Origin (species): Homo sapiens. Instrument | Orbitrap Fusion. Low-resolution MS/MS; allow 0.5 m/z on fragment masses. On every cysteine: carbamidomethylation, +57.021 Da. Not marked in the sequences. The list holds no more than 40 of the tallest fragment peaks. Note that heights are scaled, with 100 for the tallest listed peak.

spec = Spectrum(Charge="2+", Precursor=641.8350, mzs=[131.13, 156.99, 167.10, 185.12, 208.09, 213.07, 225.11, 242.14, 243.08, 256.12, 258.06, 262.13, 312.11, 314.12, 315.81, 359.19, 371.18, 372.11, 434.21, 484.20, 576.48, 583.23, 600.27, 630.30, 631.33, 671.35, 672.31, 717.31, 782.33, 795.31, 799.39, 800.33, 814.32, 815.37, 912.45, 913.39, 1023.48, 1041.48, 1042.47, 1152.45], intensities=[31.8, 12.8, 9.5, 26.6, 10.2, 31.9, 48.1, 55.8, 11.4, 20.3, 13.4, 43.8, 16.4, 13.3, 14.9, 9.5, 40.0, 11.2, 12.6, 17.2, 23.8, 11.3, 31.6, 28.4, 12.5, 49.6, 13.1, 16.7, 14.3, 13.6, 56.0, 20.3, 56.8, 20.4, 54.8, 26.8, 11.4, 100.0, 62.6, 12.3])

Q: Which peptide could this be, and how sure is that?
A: IQELQASQEAR[+10.0083], probability 0.99

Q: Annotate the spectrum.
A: 167.10 [y1-H2O]; 185.12 [y1]; 225.11 [b2-NH3]; 242.14 [b2]; 256.12 [y2]; 371.18 [b3]; 372.11 [b3 iso1]; 484.20 [b4]; 576.48 [y10-H2O 2+]; 583.23 [y5-NH3]; 600.27 [y5]; 671.35 [y6]; 672.31 [y6 iso1]; 782.33 [y7-NH3]; 799.39 [y7]; 800.33 [y7 iso1]; 912.45 [y8]; 913.39 [y8 iso1]; 1023.48 [y9-H2O]; 1041.48 [y9]; 1042.47 [y9 iso1]; 1152.45 [y10-NH3]

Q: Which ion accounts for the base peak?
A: m/z 1041.48, ion y9, the last 9 residues (ELQASQEAR), charge 1+.

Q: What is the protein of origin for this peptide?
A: Mitotic spindle assembly checkpoint protein MAD1 (MAD1L1, Q9Y6D9), residues 208 to 218.